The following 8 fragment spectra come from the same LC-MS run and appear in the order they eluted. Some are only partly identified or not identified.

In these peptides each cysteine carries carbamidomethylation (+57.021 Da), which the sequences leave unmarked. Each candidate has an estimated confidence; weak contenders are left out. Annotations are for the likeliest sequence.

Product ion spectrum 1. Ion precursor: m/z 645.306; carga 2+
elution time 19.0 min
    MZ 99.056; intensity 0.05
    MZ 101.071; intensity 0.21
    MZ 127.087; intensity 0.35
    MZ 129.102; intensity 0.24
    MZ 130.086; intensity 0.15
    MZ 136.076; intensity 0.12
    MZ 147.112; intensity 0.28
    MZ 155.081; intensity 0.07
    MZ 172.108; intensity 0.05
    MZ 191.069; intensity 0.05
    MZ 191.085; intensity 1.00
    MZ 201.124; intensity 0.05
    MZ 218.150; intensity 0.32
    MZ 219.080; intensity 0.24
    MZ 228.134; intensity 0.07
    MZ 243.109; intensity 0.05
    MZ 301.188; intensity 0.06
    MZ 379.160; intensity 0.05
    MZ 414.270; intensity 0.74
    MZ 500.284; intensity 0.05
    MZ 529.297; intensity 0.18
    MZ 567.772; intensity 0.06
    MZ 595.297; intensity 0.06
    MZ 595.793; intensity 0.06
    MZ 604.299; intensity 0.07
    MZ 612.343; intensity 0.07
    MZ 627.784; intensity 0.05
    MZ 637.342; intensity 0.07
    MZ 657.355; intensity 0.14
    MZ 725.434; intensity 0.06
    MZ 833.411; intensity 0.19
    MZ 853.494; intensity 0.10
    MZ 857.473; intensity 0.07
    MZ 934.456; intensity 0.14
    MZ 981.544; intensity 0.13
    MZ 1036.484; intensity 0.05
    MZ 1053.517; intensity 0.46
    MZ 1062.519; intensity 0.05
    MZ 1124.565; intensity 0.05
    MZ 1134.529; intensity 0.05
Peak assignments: no assignments
Match: no confident match
Measured neutral mass: 1288.597 Da

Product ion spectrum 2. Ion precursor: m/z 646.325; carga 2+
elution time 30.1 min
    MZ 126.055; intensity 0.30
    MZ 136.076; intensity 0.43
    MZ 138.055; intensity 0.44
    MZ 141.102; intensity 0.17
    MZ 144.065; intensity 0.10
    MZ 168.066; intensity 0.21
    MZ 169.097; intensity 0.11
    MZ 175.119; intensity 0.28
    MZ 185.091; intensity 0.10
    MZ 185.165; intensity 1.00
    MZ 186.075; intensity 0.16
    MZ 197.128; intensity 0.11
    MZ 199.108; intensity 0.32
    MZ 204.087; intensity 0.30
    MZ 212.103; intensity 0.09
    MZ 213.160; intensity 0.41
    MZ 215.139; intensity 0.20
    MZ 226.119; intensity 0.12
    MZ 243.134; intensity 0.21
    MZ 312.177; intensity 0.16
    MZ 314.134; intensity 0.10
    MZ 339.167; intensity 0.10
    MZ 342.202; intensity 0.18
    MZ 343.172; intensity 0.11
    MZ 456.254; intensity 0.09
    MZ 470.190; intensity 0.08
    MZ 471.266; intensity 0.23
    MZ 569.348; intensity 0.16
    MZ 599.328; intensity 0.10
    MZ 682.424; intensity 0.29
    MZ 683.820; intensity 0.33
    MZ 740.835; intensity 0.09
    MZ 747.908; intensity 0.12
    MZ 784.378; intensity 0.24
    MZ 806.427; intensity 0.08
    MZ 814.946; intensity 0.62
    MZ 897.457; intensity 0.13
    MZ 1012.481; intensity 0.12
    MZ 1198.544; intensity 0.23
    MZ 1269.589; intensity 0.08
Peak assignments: no assignments
Match: no confident match
Measured neutral mass: 1290.635 Da
Several fragments fit a peptide of similar m/z: VIEINPAGEDLSQQEHR [z=3] - 175.119 (y1), 213.160 (b2), 312.177 (y2), 342.202 (b3), 897.457 (y7), 1012.481 (y8), 1198.544 (y10), 1269.589 (y11)

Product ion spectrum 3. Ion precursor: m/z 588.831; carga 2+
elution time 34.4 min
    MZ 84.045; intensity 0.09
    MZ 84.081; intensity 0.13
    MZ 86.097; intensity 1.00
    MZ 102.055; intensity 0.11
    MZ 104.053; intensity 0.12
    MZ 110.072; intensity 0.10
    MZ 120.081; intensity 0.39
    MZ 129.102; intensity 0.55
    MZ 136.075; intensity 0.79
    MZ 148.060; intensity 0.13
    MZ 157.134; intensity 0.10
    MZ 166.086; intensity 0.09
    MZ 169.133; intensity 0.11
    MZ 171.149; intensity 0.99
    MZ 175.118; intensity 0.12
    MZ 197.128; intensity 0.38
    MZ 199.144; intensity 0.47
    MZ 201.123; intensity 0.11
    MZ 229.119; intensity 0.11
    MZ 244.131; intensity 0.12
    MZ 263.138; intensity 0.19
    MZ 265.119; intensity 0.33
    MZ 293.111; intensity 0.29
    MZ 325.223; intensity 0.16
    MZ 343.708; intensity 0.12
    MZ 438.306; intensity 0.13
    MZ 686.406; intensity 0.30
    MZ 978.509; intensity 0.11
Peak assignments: no assignments
Match: none found
Measured neutral mass: 1175.647 Da

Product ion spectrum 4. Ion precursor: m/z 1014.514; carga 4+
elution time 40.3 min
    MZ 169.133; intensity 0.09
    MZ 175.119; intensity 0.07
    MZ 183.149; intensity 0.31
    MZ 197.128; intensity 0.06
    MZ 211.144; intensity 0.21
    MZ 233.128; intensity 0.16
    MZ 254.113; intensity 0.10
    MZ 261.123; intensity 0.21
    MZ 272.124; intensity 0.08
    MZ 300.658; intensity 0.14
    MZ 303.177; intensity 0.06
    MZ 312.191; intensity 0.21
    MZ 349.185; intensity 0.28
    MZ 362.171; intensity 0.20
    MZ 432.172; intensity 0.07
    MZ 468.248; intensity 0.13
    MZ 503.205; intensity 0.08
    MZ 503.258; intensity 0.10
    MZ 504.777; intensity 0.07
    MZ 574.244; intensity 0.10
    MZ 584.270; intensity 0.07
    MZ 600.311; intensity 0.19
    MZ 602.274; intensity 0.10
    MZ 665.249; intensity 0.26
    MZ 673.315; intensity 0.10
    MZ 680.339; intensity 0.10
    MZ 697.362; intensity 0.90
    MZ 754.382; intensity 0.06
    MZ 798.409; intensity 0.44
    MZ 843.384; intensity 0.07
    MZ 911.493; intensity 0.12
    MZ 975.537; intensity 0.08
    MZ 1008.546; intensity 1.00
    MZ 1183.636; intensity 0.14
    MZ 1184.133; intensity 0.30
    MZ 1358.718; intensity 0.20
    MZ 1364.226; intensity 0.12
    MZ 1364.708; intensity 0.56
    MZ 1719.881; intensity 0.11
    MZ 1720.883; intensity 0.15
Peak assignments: no assignments
Match: no peptide assigned
Measured neutral mass: 4054.027 Da

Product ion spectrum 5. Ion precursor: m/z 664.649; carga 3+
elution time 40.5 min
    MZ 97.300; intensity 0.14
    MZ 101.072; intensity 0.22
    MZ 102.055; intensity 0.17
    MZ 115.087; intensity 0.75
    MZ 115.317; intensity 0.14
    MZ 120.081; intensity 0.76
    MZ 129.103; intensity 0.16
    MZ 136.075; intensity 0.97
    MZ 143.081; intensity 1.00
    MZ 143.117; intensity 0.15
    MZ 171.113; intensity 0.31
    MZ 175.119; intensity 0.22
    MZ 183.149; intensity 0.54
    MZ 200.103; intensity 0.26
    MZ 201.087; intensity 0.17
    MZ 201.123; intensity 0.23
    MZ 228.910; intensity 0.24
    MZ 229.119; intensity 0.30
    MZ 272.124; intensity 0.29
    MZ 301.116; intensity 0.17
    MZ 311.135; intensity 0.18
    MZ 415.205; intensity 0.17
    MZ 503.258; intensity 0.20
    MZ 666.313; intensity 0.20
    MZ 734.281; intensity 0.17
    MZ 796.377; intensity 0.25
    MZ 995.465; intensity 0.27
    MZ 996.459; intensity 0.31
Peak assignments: no assignments
Match: unassigned
Measured neutral mass: 1990.925 Da

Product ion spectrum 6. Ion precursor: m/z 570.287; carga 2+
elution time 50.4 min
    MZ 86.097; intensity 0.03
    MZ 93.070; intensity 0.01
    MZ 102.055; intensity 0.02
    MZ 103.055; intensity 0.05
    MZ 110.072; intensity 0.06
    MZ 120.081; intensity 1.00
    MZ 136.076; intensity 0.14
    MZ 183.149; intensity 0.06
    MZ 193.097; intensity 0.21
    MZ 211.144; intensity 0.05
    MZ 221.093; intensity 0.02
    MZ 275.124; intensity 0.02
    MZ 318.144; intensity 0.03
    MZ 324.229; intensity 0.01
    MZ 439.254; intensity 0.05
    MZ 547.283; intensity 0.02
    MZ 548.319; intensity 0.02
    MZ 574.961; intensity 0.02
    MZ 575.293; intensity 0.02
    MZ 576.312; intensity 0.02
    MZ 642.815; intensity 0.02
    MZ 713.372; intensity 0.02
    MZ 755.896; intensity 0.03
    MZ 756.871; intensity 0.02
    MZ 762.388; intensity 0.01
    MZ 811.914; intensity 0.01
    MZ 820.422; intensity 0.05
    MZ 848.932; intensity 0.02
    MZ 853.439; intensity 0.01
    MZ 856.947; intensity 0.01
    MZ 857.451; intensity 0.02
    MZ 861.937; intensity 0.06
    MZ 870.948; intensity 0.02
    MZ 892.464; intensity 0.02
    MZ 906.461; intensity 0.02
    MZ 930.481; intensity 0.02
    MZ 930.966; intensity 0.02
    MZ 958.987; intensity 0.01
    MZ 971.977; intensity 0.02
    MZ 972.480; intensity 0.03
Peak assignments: no assignments
Match: no reliable match
Measured neutral mass: 1138.559 Da

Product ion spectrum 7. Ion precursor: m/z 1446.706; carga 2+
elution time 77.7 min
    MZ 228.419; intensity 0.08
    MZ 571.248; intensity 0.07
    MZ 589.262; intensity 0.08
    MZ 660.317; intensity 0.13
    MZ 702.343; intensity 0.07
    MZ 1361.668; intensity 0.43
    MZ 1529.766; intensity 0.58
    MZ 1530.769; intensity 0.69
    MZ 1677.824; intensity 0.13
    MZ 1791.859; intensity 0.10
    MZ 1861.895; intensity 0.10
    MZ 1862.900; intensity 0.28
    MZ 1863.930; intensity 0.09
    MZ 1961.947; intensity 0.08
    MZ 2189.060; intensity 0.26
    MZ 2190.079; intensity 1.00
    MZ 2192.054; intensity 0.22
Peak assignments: no assignments
Match: unassigned
Measured neutral mass: 2891.397 Da

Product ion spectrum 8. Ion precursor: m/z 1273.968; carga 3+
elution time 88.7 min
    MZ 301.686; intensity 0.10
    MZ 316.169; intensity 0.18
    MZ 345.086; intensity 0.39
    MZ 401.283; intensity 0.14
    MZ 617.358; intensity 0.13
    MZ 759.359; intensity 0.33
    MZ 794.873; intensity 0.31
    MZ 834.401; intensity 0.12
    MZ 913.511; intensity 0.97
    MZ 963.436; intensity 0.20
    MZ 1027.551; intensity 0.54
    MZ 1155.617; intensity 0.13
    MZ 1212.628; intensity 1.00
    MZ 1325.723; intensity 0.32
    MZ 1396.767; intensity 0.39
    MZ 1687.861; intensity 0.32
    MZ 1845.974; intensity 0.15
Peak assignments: 316.169 (b3), 401.283 (y3), 617.358 (y5), 834.401 (b8), 913.511 (y8), 963.436 (b9), 1027.551 (y9), 1155.617 (y10), 1212.628 (y11), 1325.723 (y12), 1396.767 (y13), 1687.861 (y15), 1845.974 (y17)
Match: MIAWFGGAEPVTAEGAMALASAYQAIGQNPQATDLIR - 0.90
Theoretical neutral mass: 3818.8760 Da | Cleavages seen: 13 of 36 | Source protein: Soluble lytic murein transglycosylase SdpA (sdpA, A0A0H3C7P1) | Residues: 141-177 | Measured neutral mass: 3818.882 Da

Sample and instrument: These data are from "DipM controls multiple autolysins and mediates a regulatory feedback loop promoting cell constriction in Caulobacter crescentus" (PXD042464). In terms of species, the sample is from Caulobacter vibrioides. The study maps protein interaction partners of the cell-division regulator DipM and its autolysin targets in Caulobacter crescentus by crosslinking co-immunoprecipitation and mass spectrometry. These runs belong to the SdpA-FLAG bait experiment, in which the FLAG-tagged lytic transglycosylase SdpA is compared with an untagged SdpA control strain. Digest: trypsin. Which instrument and fragmentation? Q Exactive Plus and HCD.